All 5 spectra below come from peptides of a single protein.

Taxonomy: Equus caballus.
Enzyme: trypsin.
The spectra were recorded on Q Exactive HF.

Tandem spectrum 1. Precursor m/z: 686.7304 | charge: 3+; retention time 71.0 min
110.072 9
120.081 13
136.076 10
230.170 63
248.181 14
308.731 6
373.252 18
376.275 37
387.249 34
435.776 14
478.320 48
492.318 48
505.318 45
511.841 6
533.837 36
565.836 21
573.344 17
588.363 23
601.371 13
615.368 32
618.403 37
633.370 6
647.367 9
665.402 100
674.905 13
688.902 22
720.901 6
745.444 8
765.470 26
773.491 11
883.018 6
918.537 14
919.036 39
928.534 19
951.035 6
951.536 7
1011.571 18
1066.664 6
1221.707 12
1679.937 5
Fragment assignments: 376.275 (y1 +K(+229.16)), 505.318 (y2 +E), 618.403 (y3 +I), 765.470 (y4 +F), 928.534 (y5 +Y), 773.491 (b3 +(+229.16)-GK(+229.16)E), 387.249 (b3++), 435.776 (b4++ +P), 492.318 (b5++ +L), 565.836 (b6++ +M(+15.99)), 647.367 (b7++ +Y), 720.901 (b8++ +F), 601.371 (y3-NH3), 1011.571 (y6-CH4SO), 1221.707 (y8-CH4SO), 1066.664 (b6-CH4SO), 665.402 (precursor-CH4SO+++), 120.081 (F immonium), 136.076 (Y immonium), 230.170 (cleaved tag)
Call: (+229.16)-GK(+229.16)EPLM(+15.99)YFIEK(+229.16) [very strong]

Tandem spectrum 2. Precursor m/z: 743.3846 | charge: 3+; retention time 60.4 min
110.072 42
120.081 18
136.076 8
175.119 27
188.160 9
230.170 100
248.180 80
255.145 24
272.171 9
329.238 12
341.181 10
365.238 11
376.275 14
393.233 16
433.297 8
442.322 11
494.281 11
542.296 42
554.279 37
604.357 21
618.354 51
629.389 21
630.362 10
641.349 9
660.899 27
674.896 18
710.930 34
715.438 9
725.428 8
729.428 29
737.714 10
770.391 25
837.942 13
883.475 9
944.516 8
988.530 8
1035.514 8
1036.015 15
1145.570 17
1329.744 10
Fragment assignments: 175.119 (y1 +R), 554.279 (y4 +NHQ), 542.296 (y7++ +GK(+229.16)D), 393.233 (b1 +(+229.16)-Y), 494.281 (b2 +T), 641.349 (b3 +F), 770.391 (b4 +E), 883.475 (b5 +I), 1145.570 (b7 +FD), 837.942 (b10++ +GK(+229.16)D), 365.238 (a1), 737.714 (precursor-NH3+++), 110.072 (H immonium), 120.081 (F immonium), 136.076 (Y immonium), 230.170 (cleaved tag)
Call: (+229.16)-YTFEIFDGK(+229.16)DNHQR [very strong]

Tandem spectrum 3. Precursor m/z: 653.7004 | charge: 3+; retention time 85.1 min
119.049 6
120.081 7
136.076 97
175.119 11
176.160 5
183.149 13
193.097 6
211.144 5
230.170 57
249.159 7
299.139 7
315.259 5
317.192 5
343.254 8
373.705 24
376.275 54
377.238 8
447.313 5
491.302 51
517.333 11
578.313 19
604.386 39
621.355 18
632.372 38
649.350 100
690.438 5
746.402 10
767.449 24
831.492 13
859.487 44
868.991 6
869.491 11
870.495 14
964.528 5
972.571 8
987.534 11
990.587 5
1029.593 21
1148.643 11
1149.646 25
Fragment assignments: 376.275 (y1 +K(+229.16)), 491.302 (y2 +D), 604.386 (y3 +I), 767.449 (y4 +Y), 987.534 (y6 +GY), 377.238 (b1 +(+229.16)-F), 578.313 (b4 +SGG), 649.350 (b5 +A), 746.402 (b6 +P), 859.487 (b7 +I), 972.571 (b8 +L), 1029.593 (b9 +G), 621.355 (a5), 831.492 (a7), 183.149 (PI-CO internal), 211.144 (PI internal), 120.081 (F immonium), 136.076 (Y immonium), 230.170 (cleaved tag)
Call: (+229.16)-FSGGAPILGYYIDK(+229.16) [very strong]

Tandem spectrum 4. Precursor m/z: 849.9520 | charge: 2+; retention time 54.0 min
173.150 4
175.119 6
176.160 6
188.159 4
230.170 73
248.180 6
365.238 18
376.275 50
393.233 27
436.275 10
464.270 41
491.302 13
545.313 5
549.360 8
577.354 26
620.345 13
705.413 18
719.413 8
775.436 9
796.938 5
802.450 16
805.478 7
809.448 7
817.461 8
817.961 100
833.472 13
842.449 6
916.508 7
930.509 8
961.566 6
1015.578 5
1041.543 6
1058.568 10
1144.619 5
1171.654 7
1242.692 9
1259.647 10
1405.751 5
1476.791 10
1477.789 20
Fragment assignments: 376.275 (y1 +K(+229.16)), 491.302 (y2 +D), 620.345 (y3 +E), 719.413 (y4 +V), 393.233 (b1 +(+229.16)-Y), 464.270 (b2 +A), 577.354 (b3 +I), 705.413 (b4 +Q), 833.472 (b5 +Q), 802.450 (y5-CH4SO), 930.509 (y6-CH4SO), 1058.568 (y7-CH4SO), 1171.654 (y8-CH4SO), 1242.692 (y9-CH4SO), 916.508 (b6-CH4SO), 1015.578 (b7-CH4SO), 1144.619 (b8-CH4SO), 1259.647 (b9-CH4SO), 365.238 (a1), 436.275 (a2), 549.360 (a3), 805.478 (a5), 817.961 (precursor-CH4SO++), 230.170 (cleaved tag)
Call: (+229.16)-YAIQQM(+15.99)VEDK(+229.16) [very strong]

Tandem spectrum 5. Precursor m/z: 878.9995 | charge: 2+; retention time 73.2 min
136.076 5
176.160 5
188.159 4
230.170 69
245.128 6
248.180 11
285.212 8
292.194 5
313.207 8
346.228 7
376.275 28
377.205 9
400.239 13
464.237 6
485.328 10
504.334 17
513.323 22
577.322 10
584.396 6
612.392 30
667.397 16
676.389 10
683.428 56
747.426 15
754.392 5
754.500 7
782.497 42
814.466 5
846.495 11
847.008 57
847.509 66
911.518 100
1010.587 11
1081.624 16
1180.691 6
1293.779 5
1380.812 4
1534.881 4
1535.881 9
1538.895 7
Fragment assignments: 376.275 (y1 +K(+229.16)), 504.334 (y2 +Q), 667.397 (y3 +Y), 814.466 (y4 +F), 911.518 (y5 +P), 1010.587 (y6 +V), 1081.624 (y7 +A), 1180.691 (y8 +V), 1293.779 (y9 +L), 1380.812 (y10 +S), 377.205 (b1 +(+229.16)-M(+15.99)), 464.237 (b2 +S), 577.322 (b3 +L), 676.389 (b4 +V), 747.426 (b5 +A), 846.495 (b6 +V), 400.239 (b2-CH4SO), 513.323 (b3-CH4SO), 612.392 (b4-CH4SO), 683.428 (b5-CH4SO), 782.497 (b6-CH4SO), 847.008 (precursor-CH4SO++), 136.076 (Y immonium), 230.170 (cleaved tag), 847.509 (precursor-CH4SO++ isotope)
Call: (+229.16)-M(+15.99)SLVAVPFYQK(+229.16) [very strong]

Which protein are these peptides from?
Myomesin 2 (MYOM2, F7AS17).

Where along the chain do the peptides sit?
MSLVAVPFYQK (1-11), YAIQQMVEDK (129-138), GKEPLMYFIEK (538-548), FSGGAPILGYYIDK (736-749), YTFEIFDGKDNHQR (1327-1340).

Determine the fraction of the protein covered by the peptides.
covered=60; length=1488 residues; coverage=4%